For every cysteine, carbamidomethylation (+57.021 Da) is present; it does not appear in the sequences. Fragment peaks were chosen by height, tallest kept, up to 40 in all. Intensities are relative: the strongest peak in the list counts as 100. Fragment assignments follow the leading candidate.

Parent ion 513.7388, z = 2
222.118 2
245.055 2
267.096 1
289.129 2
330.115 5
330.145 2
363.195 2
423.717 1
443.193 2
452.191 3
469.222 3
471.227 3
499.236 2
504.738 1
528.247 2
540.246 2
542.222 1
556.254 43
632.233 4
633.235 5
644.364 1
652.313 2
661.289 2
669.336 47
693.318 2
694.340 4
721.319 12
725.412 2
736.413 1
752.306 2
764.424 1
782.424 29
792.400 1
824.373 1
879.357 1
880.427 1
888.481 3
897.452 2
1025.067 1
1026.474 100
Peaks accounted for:
m/z 469.22: y3 +YMR
m/z 556.25: y4 +S
m/z 669.34: y5 +L
m/z 782.42: y6 +I
m/z 245.06: b2 +M[Oxidation]D[Dehydrated]
m/z 471.23: b4 +IL
m/z 721.32: b6 +SY
m/z 289.13: y2-NH3
m/z 452.19: y3-NH3
m/z 652.31: y5-NH3
m/z 540.25: b5-H2O
m/z 330.15: a3
m/z 504.74: prec-H2O^2
m/z 1026.47: prec
Likeliest peptide: M[Oxidation]D[Dehydrated]ILSYMR
Est. probability: 0.90
Mods: oxidation on M1 and dehydration on D2; Source protein: Glutathione peroxidase 3 (Gpx3, P46412); Position in protein: 209-216; Organism: Mus musculus; Observed mass: 1025.463 Da; Order not shown by the fragments: M1-D2, M7-R8

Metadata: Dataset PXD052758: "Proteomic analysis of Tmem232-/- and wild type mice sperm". The specimen is from Mus musculus. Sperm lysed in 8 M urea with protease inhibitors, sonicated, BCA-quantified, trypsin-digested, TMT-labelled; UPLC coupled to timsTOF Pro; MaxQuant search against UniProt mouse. The sample: material: sperm from caudal epididymis; time: 8 weeks old; multiplexed genotypes: Tmem232 knockout and wild type. Digested with trypsin. Instrument of acquisition: timsTOF Pro. Peaks come from MaxQuant's processed lists, in which most multiply charged fragments are given as 1+.